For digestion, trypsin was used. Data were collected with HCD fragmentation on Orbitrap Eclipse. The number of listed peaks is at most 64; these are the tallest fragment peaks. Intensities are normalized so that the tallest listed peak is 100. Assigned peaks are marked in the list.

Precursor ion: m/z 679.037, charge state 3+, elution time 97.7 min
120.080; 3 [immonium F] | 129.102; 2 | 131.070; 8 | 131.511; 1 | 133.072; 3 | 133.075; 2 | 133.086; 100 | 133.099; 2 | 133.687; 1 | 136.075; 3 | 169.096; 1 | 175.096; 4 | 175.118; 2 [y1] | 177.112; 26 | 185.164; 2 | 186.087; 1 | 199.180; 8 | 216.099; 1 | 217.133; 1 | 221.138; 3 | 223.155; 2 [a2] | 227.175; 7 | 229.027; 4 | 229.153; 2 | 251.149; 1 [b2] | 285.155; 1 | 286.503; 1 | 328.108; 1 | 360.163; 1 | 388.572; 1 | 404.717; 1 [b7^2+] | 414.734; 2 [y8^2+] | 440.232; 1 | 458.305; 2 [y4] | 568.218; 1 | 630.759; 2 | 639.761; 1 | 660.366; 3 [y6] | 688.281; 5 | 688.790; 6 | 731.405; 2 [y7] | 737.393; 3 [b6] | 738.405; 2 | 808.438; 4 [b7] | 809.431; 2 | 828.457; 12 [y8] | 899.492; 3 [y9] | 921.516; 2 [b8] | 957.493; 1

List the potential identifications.
1) HLPFLEALSQAPASDVLAR: 0.99

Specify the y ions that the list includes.
y1, y4, y6, y7, y8 and y9.